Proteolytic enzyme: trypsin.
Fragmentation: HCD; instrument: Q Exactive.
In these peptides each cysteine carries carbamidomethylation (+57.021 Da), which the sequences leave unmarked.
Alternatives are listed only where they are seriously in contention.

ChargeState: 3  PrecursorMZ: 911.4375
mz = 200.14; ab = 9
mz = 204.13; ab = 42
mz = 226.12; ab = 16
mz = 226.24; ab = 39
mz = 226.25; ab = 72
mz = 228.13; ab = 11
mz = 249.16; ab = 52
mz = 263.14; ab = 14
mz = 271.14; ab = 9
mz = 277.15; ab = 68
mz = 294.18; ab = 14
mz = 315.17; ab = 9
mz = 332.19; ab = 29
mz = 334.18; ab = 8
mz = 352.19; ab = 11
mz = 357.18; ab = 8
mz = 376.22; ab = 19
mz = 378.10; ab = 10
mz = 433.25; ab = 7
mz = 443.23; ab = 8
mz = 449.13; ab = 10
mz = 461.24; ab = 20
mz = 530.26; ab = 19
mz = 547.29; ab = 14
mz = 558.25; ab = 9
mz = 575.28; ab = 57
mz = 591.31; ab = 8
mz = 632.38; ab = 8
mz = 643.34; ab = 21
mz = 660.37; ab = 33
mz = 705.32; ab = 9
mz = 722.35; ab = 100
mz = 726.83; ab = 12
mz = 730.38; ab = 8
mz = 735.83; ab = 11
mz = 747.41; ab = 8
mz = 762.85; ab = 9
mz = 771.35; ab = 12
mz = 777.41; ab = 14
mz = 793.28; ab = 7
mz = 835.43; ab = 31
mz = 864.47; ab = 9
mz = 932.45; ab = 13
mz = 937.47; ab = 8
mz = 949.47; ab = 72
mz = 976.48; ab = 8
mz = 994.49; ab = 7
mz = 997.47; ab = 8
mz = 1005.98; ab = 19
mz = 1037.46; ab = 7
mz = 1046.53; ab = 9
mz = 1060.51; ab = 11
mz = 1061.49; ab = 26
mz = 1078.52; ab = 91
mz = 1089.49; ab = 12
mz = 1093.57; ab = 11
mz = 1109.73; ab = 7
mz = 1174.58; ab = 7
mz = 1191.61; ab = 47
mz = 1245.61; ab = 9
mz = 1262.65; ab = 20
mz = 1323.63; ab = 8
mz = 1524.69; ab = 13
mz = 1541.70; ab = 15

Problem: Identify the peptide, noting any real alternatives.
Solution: LYVGNLSW[Trp->Kynurenin]GVDDM[Oxidation]ALENLFNEQGK
Confidence in the match: 90%
Other candidates: none

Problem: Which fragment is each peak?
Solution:
722.35	y6
1078.52	y9
949.47	y8
277.15	b2
575.28	y5
249.16	a2
1191.61	y10
204.13	y2
660.37	b6
835.43	y7
332.19	y3
1061.49	y9-NH3
643.34	b6-NH3
1262.65	y11
461.24	y4
530.26	b5-NH3
376.22	b3
1541.70	b14
263.14	internal-YV
547.29	b5
932.45	y8-NH3
1524.69	y13
1093.57	b10
1060.51	y9-H2O
228.13	internal-NL
449.13	internal-DDM[Oxidation]A
378.10	internal-DDM[Oxidation]
705.32	y6-NH3
1245.61	y11-NH3
762.85	y13²⁺
558.25	y5-NH3
271.14	internal-VGN
315.17	y3-NH3
200.14	internal-NL-CO
357.18	internal-LEN
747.41	b7
937.47	b8
632.38	a6
1323.63	b12
730.38	b7-NH3
443.23	y4-H2O
433.25	b4
1174.58	y10-NH3

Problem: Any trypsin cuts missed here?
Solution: No.